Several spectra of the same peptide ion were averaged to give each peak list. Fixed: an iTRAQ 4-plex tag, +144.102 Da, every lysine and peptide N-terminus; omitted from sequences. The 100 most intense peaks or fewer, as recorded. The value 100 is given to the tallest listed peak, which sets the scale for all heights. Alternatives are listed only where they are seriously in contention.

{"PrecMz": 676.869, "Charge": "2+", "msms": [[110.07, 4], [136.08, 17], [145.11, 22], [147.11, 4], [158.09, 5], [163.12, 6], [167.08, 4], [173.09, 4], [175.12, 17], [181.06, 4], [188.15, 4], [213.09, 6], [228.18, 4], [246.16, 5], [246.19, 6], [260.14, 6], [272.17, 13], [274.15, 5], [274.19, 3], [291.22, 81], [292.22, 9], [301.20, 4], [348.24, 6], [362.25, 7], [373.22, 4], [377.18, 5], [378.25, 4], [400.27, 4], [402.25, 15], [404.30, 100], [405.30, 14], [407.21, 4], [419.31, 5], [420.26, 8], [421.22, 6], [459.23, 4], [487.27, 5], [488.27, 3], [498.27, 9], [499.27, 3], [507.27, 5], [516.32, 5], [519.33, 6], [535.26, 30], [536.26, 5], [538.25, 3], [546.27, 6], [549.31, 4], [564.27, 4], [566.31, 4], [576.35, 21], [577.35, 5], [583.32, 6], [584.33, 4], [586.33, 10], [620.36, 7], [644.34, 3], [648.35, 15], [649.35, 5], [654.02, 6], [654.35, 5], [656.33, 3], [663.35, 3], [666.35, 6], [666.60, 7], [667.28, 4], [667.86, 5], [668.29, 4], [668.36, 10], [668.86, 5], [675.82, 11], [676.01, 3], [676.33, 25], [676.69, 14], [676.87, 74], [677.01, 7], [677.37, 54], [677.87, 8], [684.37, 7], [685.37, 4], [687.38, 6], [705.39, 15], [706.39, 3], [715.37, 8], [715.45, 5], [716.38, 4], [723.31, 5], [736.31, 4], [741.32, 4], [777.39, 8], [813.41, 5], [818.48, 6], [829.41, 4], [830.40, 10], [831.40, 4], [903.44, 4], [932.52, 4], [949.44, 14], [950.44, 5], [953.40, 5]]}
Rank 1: EFNLEGDIK [confident]
Modifications: only the fixed ones
Molecular formula: C55[13C]6H97N13[15N]2O19
Matched intensity: 58%
Cleavages seen: 8 of 8
Annotation:
145.11  intact tag
246.16  a1
274.15  b1
274.19  y1-NH3
291.22  y1
292.22  y1 iso1
404.30  y2
405.30  y2 iso1
421.22  b2
507.27  a3
519.33  y3
535.26  b3
536.26  b3 iso1
576.35  y4
577.35  y4 iso1
620.36  a4
648.35  b4
649.35  b4 iso1
667.86  parent-H2O++
668.36  parent-NH3++
668.86  parent-NH3++ iso1
676.87  parent++
677.37  parent++ iso1
677.87  parent++ iso2
687.38  y5-H2O
705.39  y5
706.39  y5 iso1
777.39  b5
818.48  y6
932.52  y7
949.44  b7
950.44  b7 iso1

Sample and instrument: Sample origin: Plasmodium falciparum. Spectra were acquired by HCD fragmentation.